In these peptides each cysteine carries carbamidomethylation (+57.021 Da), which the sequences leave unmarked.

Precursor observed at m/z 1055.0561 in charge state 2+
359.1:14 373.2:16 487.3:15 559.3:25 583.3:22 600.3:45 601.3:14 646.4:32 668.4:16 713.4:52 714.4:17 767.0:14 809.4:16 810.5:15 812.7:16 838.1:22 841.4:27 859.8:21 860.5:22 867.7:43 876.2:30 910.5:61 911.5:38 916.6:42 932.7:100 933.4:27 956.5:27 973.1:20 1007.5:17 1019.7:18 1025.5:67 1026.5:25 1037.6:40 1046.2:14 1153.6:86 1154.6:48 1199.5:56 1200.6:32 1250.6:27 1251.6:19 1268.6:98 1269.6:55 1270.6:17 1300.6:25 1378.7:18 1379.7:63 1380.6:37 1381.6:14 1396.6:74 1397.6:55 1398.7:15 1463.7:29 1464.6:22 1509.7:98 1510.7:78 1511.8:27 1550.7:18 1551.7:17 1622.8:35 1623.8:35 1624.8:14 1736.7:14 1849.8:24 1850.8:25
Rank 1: [Carbamyl]-AMLQLLQDKDTYSWLLK
Confidence in the match: moderate, 75%
Observed mass: 2108.098 Da
Fragment annotation:
* 359.1 = b3
* 373.2 = y3
* 487.3 = b4
* 559.3 = y4
* 583.3 = b5-NH3
* 600.3 = b5
* 601.3 = b5 isotope
* 646.4 = y5
* 713.4 = b6
* 714.4 = b6 isotope
* 809.4 = y6
* 841.4 = b7
* 876.2 = y14++
* 910.5 = y7
* 911.5 = y7 isotope
* 932.7 = y15++
* 956.5 = b8
* 1007.5 = y8-H2O
* 1025.5 = y8
* 1026.5 = y8 isotope
* 1046.2 = prec-H2O++
* 1153.6 = y9
* 1154.6 = y9 isotope
* 1199.5 = b10
* 1200.6 = b10 isotope
* 1250.6 = y10-H2O
* 1268.6 = y10
* 1269.6 = y10 isotope
* 1300.6 = b11
* 1378.7 = y11-H2O
* 1396.6 = y11
* 1397.6 = y11 isotope
* 1463.7 = b12
* 1464.6 = b12 isotope
* 1509.7 = y12
* 1510.7 = y12 isotope
* 1550.7 = b13
* 1551.7 = b13 isotope
* 1622.8 = y13
* 1623.8 = y13 isotope
* 1736.7 = b14
* 1849.8 = b15
* 1850.8 = b15 isotope

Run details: organism=Homo sapiens. Experimental condition: strain: 293T; material: cell lysate; extract: streptavidin affinity purification. Proteins were digested with trypsin. Instrument used: LTQ Orbitrap Velos. The fragment scans are low resolution (about ±0.5 m/z).